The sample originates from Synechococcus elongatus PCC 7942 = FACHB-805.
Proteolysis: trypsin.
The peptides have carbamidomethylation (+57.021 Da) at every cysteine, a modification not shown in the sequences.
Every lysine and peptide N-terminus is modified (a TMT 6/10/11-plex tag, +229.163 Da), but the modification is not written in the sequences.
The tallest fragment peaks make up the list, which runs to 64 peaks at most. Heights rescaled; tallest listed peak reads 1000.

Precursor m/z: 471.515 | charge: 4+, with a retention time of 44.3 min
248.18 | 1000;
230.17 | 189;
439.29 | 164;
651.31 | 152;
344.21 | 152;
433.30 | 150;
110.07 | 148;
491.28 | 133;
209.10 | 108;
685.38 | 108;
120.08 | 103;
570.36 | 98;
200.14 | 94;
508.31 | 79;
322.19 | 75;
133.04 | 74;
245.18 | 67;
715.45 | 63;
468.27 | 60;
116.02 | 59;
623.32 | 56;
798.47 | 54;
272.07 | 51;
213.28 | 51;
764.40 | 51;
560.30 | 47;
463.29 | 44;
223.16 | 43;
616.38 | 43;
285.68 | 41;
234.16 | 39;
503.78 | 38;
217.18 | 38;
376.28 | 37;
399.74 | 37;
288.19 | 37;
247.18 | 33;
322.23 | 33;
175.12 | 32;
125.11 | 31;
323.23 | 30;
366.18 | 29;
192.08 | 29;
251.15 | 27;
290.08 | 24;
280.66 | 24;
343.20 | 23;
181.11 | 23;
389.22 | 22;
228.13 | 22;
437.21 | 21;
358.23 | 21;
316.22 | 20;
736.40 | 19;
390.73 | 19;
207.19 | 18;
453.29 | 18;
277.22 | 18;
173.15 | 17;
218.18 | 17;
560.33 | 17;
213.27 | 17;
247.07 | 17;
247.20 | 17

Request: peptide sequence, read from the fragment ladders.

The neutral mass calculated from the precursor m/z 471.515 and charge 4+ is 1882.031 Da.

y series read C-terminus first; origin at water plus a proton (19.018):
y1 376.28: +357.26 = K(+229.16)
y2 433.30: +57.02 = G
y3 570.36: +137.06 = H
y4 685.38: +115.02 = D
y5 798.47: +113.09 = L/I
MH+ exceeds the last y ion by 1084.57, corresponding to an unassigned stretch

b series | from N-terminus | start H+ (1.007):
b1 344.21: +343.20 = N with the terminal +229.16
b2 491.28: +147.07 = F
b3 651.31: +160.03 = C(+57.02)
b4 764.40: +113.09 = L/I

Across the two ladders, b 764.40 to the complement of y 798.47: 321.18 = an unassigned stretch

That gives NFCL[321.18]LDHGK; these steps do not settle the rest. I and L are not distinguished.

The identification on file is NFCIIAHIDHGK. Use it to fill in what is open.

The gap of 321.18 is IAH, calculated 321.180.
Whole peptide: calculated 1882.029 Da, measured 1882.031.

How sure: 99%
Interpreted peaks:
110.07,H immonium
120.08,F immonium
133.04,C(cam) immonium
230.17,whole tag
285.68,y3(2+)
316.22,a1
322.19,int(IAH)
343.20,y4(2+)
344.21,b1
366.18,int(HID)
376.28,y1
390.73,y5-18(2+)
399.74,y5(2+)
433.30,y2
437.21,int(AHID)
463.29,a2
468.27,y6(2+)
491.28,b2
503.78,y7(2+)
560.33,y8(2+)
570.36,y3
623.32,a3
651.31,b3
685.38,y4
736.40,a4
764.40,b4
798.47,y5